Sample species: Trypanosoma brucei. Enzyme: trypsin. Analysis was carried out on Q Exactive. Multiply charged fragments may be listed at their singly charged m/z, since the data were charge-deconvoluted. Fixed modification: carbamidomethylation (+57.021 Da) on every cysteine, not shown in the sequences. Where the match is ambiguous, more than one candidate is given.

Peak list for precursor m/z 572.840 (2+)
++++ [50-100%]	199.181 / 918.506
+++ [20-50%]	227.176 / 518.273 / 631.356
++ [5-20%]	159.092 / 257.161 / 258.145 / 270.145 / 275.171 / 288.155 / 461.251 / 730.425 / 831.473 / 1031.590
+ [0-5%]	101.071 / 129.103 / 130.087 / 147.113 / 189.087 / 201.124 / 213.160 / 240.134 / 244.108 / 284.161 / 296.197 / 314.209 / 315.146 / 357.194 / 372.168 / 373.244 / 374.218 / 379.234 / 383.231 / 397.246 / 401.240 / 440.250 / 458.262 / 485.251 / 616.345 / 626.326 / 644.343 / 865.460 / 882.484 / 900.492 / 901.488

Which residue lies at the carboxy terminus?
That is lysine (K).

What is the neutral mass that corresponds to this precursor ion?
1143.665 Da, found by subtracting 1.00728 from the m/z and multiplying the difference by 2.

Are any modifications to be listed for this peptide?
No reportable modification.

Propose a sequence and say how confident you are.
* IISTVIGWQK, 99%

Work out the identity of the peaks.
147.113 is y1+ | 275.171 is y2+ | 461.251 is y3+ | 518.273 is y4+ | 631.356 is y5+ | 730.425 is y6+ | 831.473 is y7+ | 918.506 is y8+ | 1031.590 is y9+ | 227.176 is b2+ | 314.209 is b3+ | 129.103 is y1-H2O+ | 130.087 is y1-NH3+ | 257.161 is y2-H2O+ | 258.145 is y2-NH3+ | 900.492 is y8-H2O+ | 296.197 is b3-H2O+ | 397.246 is b4-H2O+ | 199.181 is a2+ | 189.087 is internal ST | 201.124 is internal IS | 213.160 is internal VI | 244.108 is internal GW | 270.145 is internal STV-H2O | 288.155 is internal STV | 315.146 is internal WQ | 357.194 is internal IGW | 372.168 is internal GWQ | 401.240 is internal ISTV | 485.251 is internal IGWQ | 101.071 is immonium Q | 159.092 is immonium W

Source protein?
Kinesin-like protein (Tb10.61.1750, Q388B7), residues 107 to 116.

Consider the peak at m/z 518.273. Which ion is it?
Ion y4+ is the peak at m/z 518.273: the last 4 residues (GWQK), charge 1+.

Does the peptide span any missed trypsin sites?
None.